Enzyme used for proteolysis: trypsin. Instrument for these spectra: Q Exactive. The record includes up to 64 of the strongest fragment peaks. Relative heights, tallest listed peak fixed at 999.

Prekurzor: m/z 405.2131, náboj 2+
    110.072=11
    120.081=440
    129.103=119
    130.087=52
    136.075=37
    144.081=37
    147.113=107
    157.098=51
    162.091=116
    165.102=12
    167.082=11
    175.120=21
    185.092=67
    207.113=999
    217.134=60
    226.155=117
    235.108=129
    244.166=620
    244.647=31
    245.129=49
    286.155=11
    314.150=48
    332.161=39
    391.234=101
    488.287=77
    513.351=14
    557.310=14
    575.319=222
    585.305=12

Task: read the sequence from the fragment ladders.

Precursor at m/z 405.2131 and 2+, hence neutral mass 808.412 Da.

y ions: C-terminus first, starting mass water plus a proton (19.018):
y1 147.113: +128.095 = K
y2 244.166: +97.053 = P
y3 391.234: +147.068 = F
y4 488.287: +97.053 = P
y5 575.319: +87.032 = S
Gap from the last y ion to MH+: 234.10 = tentatively A + Y, or F + S, or H + P, order unknown

So far the sequence reads [gap 234.10]SPFPK, with masses in place of the unread parts.

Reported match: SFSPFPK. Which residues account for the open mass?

Gap 234.10 -> SF (234.100)
Peptide mass: 808.412 Da (calculated).

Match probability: 99%
Peak assignments: 147.11 y1; 244.17 y2; 391.23 y3; 488.29 y4; 244.65 y4²⁺; 575.32 y5; 235.11 b2; 129.10 y1-H2O; 130.09 y1-NH3; 226.16 y2-H2O; 557.31 y5-H2O; 207.11 a2; 157.10 int. SP-CO; 167.08 int. SP-H2O; 185.09 int. SP; 217.13 int. PF-CO; 245.13 int. PF; 314.15 int. FSP-H2O; 332.16 int. FSP; 120.08 imm F